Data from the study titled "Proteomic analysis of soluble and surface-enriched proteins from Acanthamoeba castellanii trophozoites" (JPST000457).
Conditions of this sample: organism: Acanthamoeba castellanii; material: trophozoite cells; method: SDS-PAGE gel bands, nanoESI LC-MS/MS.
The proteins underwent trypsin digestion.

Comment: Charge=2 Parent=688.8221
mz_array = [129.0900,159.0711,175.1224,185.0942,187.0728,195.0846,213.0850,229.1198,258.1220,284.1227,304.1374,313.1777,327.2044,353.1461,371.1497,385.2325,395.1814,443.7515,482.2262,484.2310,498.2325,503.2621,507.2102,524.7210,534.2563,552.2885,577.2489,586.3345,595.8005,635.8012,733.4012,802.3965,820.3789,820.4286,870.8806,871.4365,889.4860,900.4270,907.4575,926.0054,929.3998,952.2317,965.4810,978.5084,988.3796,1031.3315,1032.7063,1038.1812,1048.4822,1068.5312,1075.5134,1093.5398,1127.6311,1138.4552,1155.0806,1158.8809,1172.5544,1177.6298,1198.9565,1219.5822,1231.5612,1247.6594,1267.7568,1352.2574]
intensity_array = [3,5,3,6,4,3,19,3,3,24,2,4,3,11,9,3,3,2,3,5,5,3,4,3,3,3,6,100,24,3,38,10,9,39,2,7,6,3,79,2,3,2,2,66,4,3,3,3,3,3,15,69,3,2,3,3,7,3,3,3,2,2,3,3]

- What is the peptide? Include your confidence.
  GEPDASSFPSGGIR
Assignment confidence: high, 99%

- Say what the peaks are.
  y1+ = 175.1224, internal PS = 185.0942, b2+ = 187.0728, b3+ = 284.1227, y6+ = 586.3345, y12++ = 595.8005, y7+ = 733.4012, y8+ = 820.4286, y9+ = 907.4575, y10+ = 978.5084, y11-H2O+ = 1075.5134, y11+ = 1093.5398, y12-H2O+ = 1172.5544

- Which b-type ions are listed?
  b2 and b3.

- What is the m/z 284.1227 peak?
  Ion: b3+. m/z: 284.1227. Corresponds to the first 3 residues (GEP), charge 1+.

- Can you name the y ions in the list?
  y1, y6, y7, y8, y9, y10, y11 and y12.

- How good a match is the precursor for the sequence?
  Compared with the calculated m/z (688.8257), the error amounts to -5.2 ppm.